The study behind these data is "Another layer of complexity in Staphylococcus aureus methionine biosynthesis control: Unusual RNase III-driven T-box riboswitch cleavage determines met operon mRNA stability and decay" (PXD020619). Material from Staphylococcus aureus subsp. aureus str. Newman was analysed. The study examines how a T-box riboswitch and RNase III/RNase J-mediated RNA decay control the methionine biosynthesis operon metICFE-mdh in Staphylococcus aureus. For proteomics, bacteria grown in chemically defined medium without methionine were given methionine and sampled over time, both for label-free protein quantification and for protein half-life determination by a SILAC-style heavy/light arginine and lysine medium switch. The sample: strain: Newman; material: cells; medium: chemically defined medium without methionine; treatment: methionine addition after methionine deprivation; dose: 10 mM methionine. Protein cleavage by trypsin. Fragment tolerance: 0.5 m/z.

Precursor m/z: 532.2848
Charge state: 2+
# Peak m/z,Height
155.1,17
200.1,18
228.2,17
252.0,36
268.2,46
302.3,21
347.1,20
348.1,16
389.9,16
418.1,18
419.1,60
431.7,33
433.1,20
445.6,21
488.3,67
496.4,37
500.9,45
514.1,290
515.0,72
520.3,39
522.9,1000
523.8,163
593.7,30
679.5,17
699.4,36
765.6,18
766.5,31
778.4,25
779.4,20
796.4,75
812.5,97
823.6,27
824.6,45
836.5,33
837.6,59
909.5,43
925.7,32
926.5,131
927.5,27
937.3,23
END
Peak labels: 155.1 = y1 +K[+8.0142], 268.2 = y2 +I, 699.4 = y6, 812.5 = y7 +L, 926.5 = y8 +N, 252.0 = b2 +HN, 796.4 = b7, 347.1 = b3-H2O, 778.4 = b7-H2O, 522.9 = prec-H2O++, 927.5 = y8 iso1
Ranked matches:
1. HNLTNSEIK[+8.0142]: 99%
Theoretical neutral mass: 1062.5549 Da
Precursor error: +0.1 ppm
Matched intensity: 53%
Backbone bonds with an ion: 5 of 8
Observed mass: 1062.555 Da
Stretches of unproven order: T4-E7